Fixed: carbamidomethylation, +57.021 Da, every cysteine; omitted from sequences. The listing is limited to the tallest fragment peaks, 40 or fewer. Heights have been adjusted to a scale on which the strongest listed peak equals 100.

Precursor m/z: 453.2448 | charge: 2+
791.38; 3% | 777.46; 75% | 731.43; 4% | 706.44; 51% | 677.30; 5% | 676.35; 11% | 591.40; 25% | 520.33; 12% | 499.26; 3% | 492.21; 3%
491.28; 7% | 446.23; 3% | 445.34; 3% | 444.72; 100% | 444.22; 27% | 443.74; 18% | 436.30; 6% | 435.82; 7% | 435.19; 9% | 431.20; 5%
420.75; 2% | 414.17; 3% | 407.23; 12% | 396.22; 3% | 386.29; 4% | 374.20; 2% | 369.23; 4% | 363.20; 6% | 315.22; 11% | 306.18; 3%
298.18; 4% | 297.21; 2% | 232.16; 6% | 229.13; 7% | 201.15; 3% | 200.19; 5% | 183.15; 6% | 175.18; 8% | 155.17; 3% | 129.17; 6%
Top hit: KADALTMR
Match confidence: very high
Theoretical neutral mass: 904.4800 Da; Error: -5.5 ppm; Protein's organism: Prymnesium parvum; Precursor neutral mass: 904.475 Da; Order not fixed by the main ion series: none
Peak annotations:
791.38; 3% = unknown | 777.46; 75% = y7 | 731.43; 4% = b7 | 706.44; 51% = y6 | 677.30; 5% = unknown | 676.35; 11% = unknown | 591.40; 25% = y5 | 520.33; 12% = y4 | 499.26; 3% = b5 | 492.21; 3% = unknown
491.28; 7% = unknown | 446.23; 3% = unknown | 445.34; 3% = unknown | 444.72; 100% = prec-18^2 | 444.22; 27% = unknown | 443.74; 18% = unknown | 436.30; 6% = unknown | 435.82; 7% = unknown | 435.19; 9% = unknown | 431.20; 5% = unknown
420.75; 2% = unknown | 414.17; 3% = unknown | 407.23; 12% = y3 | 396.22; 3% = unknown | 386.29; 4% = b4 | 374.20; 2% = unknown | 369.23; 4% = b4-17 | 363.20; 6% = unknown | 315.22; 11% = b3 | 306.18; 3% = y2
298.18; 4% = b3-17 | 297.21; 2% = b3-18 | 232.16; 6% = unknown | 229.13; 7% = unknown | 201.15; 3% = unknown | 200.19; 5% = b2 | 183.15; 6% = b2-17 | 175.18; 8% = y1 | 155.17; 3% = unknown | 129.17; 6% = unknown

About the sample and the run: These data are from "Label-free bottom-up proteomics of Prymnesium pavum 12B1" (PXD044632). The biological material was derived from Prymnesium parvum. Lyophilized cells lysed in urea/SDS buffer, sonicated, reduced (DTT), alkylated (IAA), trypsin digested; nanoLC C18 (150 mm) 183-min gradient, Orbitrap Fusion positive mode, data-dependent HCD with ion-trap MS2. Recorded for this sample: strain: 12B1; material: lyophilized cell pellet; extract: tryptic peptides (urea/SDS lysate). The sample was digested using trypsin. MS instrument: Orbitrap Fusion | fragmentation: CID. Fragments were measured at unit resolution, so match them within 0.5 m/z.